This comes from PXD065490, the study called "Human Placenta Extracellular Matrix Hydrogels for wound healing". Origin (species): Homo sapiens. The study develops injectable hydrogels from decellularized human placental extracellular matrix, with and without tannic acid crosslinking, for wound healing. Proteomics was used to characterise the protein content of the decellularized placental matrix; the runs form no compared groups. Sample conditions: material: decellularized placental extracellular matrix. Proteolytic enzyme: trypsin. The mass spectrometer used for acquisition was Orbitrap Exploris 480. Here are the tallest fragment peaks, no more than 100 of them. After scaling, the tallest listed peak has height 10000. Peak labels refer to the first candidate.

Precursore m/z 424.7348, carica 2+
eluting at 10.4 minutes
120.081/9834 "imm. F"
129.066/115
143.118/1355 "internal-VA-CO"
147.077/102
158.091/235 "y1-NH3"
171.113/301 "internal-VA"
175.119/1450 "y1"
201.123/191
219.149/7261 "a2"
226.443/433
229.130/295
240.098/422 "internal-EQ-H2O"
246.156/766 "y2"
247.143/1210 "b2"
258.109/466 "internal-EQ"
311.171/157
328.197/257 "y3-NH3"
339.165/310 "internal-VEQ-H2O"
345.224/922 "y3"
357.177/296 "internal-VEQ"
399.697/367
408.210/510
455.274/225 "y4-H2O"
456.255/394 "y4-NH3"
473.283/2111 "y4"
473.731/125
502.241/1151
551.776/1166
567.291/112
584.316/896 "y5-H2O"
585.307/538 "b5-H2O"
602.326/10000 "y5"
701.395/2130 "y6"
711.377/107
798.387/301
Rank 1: FVEQVAR (99%)
Modified residues: none | Elemental formula: C38H61N11O11 | Theoretical neutral mass: 847.4552 Da | Mass error: -0.2 ppm | Explained intensity: 89% | Bonds covered: 6 of 6 | Observed mass: 847.455 Da